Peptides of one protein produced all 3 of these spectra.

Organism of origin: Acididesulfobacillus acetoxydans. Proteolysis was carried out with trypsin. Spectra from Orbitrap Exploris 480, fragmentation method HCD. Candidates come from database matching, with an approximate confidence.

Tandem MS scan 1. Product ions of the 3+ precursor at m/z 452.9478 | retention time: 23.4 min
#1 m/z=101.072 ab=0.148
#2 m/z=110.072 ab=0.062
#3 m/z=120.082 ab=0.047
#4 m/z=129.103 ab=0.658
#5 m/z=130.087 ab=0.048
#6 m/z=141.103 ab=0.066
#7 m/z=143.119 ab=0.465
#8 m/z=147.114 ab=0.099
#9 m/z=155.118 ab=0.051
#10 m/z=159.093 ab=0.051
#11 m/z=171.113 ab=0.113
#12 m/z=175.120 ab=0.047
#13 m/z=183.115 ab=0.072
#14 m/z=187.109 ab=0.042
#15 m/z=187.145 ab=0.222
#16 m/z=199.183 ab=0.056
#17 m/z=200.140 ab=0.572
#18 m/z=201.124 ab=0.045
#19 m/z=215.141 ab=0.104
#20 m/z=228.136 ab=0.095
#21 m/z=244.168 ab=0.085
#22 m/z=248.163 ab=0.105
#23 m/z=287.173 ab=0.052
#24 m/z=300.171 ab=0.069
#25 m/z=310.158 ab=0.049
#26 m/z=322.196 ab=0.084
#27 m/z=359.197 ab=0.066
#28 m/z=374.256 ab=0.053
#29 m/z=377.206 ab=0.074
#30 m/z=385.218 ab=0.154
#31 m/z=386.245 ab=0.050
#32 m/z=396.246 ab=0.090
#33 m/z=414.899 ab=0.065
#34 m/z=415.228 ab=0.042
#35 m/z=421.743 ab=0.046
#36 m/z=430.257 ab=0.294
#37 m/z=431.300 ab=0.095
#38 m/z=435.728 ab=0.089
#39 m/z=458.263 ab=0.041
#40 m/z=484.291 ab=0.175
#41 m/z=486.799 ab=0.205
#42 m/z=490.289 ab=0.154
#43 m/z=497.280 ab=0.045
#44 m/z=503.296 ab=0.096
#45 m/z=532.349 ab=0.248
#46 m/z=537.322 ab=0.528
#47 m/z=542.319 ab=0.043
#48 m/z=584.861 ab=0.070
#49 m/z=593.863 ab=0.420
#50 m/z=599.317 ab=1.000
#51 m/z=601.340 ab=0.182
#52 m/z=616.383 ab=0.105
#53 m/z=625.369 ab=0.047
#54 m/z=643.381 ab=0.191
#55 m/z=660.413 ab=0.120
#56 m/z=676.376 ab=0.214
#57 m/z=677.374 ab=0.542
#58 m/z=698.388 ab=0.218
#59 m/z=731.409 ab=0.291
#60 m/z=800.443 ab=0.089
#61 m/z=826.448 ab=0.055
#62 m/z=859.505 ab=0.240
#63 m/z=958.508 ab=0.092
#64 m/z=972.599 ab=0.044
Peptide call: GLITIKDIEKAR, probability 0.99
Ions assigned: {"143.12": "a2", "171.11": "b2", "175.12": "y1", "374.26": "y3", "396.25": "y10+++", "421.74": "y7-NH3++", "430.26": "y7++", "458.26": "internal TIKD", "486.80": "y8++", "503.30": "y4", "537.32": "y9++", "584.86": "y10-H2O++", "593.86": "y10++", "616.38": "y5", "731.41": "y6", "859.51": "y7", "972.60": "y8"}
Probably co-isolated: RIDVDVQTGKVK (3+), giving y1 147.11, y4 431.30, b4 484.29, y5 532.35, b5 599.32, b6 698.39, b7 826.45

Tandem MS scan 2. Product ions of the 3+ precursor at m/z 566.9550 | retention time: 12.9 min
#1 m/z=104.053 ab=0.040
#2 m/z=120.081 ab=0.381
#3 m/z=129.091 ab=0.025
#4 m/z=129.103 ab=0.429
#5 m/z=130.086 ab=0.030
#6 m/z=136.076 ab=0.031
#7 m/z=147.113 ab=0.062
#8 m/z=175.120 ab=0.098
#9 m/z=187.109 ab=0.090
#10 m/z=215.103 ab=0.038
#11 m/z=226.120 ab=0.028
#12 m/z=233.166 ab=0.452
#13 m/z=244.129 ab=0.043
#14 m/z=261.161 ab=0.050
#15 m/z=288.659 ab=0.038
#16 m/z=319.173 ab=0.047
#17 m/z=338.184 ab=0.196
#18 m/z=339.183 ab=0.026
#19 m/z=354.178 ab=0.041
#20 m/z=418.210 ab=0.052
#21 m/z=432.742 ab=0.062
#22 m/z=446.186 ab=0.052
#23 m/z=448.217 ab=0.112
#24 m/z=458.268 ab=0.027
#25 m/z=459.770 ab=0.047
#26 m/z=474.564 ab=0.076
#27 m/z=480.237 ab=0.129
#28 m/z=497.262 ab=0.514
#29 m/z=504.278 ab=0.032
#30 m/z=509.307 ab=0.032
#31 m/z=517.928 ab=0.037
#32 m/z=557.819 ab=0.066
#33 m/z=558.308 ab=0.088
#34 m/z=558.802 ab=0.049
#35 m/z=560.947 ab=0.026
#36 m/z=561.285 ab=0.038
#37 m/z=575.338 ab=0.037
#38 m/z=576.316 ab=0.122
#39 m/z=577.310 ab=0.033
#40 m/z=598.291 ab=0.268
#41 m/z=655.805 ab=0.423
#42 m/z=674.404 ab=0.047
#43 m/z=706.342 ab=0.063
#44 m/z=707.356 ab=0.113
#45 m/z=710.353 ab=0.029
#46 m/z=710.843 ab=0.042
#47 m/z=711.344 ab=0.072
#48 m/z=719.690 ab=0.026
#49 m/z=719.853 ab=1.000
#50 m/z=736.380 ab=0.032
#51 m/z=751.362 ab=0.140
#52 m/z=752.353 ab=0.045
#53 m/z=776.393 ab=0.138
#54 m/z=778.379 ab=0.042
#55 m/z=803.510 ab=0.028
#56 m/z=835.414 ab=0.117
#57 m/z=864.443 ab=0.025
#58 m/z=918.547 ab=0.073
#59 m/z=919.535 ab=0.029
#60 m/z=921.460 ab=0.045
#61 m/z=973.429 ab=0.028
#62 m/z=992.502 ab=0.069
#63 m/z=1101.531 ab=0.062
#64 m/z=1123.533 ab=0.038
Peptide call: VYRGMGSIGAMKEGSR, probability 0.99
Ions assigned: {"104.05": "imm. M", "136.08": "imm. Y", "175.12": "y1", "288.66": "y5++", "319.17": "y3", "354.18": "y6++", "418.21": "y8++", "448.22": "y4", "558.31": "y5-H2O", "560.95": "precursor-H2O+++", "561.29": "precursor-NH3+++", "576.32": "y5", "707.36": "y6", "710.35": "b14-H2O++", "710.84": "b14-NH3++", "711.34": "b14-NH3++ isotope", "751.36": "b7", "778.38": "y7", "835.41": "y8", "864.44": "b8", "921.46": "b9", "992.50": "b10", "1123.53": "b11"}

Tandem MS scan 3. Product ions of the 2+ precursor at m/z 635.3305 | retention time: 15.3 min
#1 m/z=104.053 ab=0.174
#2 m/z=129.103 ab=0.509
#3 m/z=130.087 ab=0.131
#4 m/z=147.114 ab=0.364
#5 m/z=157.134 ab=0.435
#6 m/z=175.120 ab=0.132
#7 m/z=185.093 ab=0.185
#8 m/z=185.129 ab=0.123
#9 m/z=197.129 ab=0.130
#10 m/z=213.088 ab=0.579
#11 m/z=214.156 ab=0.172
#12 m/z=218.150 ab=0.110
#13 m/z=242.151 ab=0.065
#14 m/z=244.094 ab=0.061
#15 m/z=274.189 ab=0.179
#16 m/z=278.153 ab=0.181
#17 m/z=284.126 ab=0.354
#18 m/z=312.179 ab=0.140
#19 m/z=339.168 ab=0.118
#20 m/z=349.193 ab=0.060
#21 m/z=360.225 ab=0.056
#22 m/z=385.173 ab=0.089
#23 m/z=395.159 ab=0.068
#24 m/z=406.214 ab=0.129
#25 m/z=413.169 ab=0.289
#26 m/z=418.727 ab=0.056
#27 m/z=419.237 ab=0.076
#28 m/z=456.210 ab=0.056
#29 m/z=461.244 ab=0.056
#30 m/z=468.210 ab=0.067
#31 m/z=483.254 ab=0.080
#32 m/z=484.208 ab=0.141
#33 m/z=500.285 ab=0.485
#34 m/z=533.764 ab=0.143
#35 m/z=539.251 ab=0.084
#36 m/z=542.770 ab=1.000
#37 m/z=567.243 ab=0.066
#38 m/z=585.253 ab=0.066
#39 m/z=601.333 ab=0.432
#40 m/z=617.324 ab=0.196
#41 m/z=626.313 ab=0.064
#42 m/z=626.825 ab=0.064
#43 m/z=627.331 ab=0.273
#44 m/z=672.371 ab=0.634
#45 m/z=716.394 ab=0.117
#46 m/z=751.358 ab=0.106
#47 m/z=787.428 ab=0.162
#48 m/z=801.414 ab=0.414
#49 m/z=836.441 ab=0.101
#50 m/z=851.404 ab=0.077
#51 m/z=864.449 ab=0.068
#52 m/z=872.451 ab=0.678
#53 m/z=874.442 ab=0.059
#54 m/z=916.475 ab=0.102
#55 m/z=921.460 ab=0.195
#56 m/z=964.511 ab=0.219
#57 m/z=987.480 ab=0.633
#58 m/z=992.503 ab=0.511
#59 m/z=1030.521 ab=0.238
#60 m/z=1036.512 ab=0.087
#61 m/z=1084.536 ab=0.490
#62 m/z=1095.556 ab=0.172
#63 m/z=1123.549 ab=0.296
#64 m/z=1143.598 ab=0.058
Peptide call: VYRGMGSIGAMK, probability 0.95
Ions assigned: {"104.05": "imm. M", "129.10": "y1-H2O", "130.09": "y1-NH3", "147.11": "y1", "278.15": "y2", "349.19": "y3", "406.21": "y4", "419.24": "b3", "626.31": "precursor-H2O++", "626.83": "precursor-NH3++", "751.36": "b7", "851.40": "y9", "864.45": "b8", "921.46": "b9", "964.51": "a10", "992.50": "b10", "1095.56": "a11", "1123.55": "b11"}
Probably co-isolated: AIPDAEATPEVR (2+), giving y1 175.12, b2 185.13, y2 274.19, y4 500.29, y5 601.33, y6 672.37, y7 801.41, y8 872.45, y9 987.48, y10 1084.54

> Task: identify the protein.
Inosine-5'-monophosphate dehydrogenase (guaB, A0A8S0VY11).

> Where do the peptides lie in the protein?
GLITIKDIEKAR (193-204), VYRGMGSIGAMK (383-394), VYRGMGSIGAMKEGSR (383-398).

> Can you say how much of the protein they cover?
The covered part amounts to 28 of 483 residues (6%).